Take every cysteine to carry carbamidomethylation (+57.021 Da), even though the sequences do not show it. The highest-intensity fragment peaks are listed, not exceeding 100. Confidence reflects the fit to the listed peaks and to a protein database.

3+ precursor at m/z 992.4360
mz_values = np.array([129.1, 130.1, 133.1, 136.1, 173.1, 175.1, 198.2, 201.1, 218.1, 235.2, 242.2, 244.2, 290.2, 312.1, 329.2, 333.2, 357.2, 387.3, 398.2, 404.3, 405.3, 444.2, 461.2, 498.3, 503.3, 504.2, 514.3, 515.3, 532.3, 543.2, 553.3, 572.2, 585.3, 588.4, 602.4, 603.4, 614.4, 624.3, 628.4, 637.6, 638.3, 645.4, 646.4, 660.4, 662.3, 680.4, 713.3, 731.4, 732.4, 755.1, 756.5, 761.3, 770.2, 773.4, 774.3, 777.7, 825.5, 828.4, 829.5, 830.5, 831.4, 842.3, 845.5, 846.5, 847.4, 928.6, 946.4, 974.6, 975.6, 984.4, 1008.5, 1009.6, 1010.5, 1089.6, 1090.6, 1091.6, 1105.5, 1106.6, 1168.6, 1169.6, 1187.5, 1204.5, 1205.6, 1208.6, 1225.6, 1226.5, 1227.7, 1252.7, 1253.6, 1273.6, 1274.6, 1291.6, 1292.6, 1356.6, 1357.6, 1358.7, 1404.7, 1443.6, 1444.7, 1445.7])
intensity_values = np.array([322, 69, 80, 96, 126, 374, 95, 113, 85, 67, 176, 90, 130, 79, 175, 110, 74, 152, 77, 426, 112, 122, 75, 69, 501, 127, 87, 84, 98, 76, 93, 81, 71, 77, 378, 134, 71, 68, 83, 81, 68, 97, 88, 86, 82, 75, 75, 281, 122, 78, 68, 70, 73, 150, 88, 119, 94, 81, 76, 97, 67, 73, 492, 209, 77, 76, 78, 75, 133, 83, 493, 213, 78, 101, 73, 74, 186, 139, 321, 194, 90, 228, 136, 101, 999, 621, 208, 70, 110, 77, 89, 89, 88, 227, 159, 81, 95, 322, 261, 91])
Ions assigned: 136.1 [Imm-Y] | 175.1 [y1] | 242.2 [b2] | 290.2 [y2] | 329.2 [a3] | 357.2 [b3] | 387.3 [b7++ or y3-NH3] | 404.3 [y3] | 405.3 [y3 isotope] | 444.2 [b4] | 503.3 [y4] | 504.2 [y4 isotope] | 514.3 [b5-NH3] | 553.3 [b10++] | 602.4 [y5] | 603.4 [y5 isotope] | 628.4 [b6-NH3] | 645.4 [b6] | 731.4 [y6] | 732.4 [y6 isotope] | 756.5 [b7-NH3] | 773.4 [b7] | 774.3 [b7 isotope] | 828.4 [y7-NH3] | 830.5 [b8] | 831.4 [b8 isotope] | 845.5 [y7] | 846.5 [y7 isotope] | 975.6 [b18-H2O++] | 984.4 [b18++ or y17-H2O++] | 1008.5 [y8] | 1009.6 [y8 isotope] | 1105.5 [b10] | 1106.6 [b10 isotope] | 1168.6 [y9] | 1169.6 [y9 isotope] | 1187.5 [b21++ or b11-NH3] | 1204.5 [b11] | 1205.6 [b11 isotope] | 1208.6 [y10-NH3] | 1225.6 [y10] | 1226.5 [y10 isotope] | 1273.6 [b12-H2O] | 1274.6 [b12-NH3] | 1291.6 [b12] | 1292.6 [b12 isotope] | 1356.6 [y11] | 1357.6 [y11 isotope] | 1404.7 [b13] | 1443.6 [y12] | 1444.7 [y12 isotope]
Match: IKDSSNQGCDVSLQSMGCYNEVVNDR - high
Mods: only the fixed ones | Formula: C118H191N37O47S3 | Calculated mass: 2974.2855 Da | Intensity explained: 70% | Bond coverage: 22 of 25 | From protein: WSC domain-containing protein (A0A913XL14) | Species: Exaiptasia diaphana | Order taken from the database: I1-K2, S5-N6, C9-D10

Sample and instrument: The material is from Exaiptasia diaphana. Sample details: material: host tissue fraction (symbionts removed). The peptides result from digestion with trypsin. Setup: Orbitrap Fusion Lumos, HCD. Low-resolution MS/MS; allow 0.5 m/z on fragment masses.